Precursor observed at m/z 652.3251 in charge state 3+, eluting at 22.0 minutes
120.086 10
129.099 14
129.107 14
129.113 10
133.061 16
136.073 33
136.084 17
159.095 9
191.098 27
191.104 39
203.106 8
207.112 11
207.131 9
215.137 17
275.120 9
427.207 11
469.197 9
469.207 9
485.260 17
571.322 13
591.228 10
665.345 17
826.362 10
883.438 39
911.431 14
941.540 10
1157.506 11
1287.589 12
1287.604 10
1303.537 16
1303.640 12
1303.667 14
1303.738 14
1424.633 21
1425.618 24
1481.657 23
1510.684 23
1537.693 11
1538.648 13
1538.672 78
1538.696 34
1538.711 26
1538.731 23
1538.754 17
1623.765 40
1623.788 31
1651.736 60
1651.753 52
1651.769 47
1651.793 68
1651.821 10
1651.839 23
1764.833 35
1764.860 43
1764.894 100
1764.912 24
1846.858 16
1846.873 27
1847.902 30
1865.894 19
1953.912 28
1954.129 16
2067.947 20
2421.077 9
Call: LPGPHYYTWGDHGGIITA
How sure: fairly high
Elemental formula: C92H127N23O25
Monoisotopic mass: 1953.9373 Da
Precursor error: +8.2 ppm
Intensity explained: 30%
Bond coverage: 8 of 17
From protein: Sortilin-related receptor (SORL1, Q92673)
Position in protein: 534-551
Organism: Homo sapiens
Observed mass: 1953.953 Da
Matched peaks: Imm-Y = 136.073 | y(2) = 191.104 | b(6) = 665.345 | b(8)-H2O = 911.431 | b(11) = 1287.589 | b(12) = 1424.633 | b(13) = 1481.657 | a(14) = 1510.684 | b(14) = 1538.672 | a(15) = 1623.765 | b(15) = 1651.769 | b(16) = 1764.860 | b(17)-H2O = 1847.902 | b(17) = 1865.894

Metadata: The origin of the sample is Homo sapiens. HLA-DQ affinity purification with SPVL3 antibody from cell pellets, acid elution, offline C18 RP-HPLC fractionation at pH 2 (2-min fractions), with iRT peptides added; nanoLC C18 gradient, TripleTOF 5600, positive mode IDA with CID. Experimental condition: run type: fraction series; strain: IHW09090; material: HLA-homozygous B lymphoblastoid cells; medium: RPMI with 15% fetal bovine serum and sodium pyruvate; extract: HLA-DQ-bound peptides (SPVL3 antibody affinity eluate); fraction: RP-HPLC fraction 22. Was there a digestion step? No, the peptides were measured without protease treatment. Data were collected on TripleTOF 5600.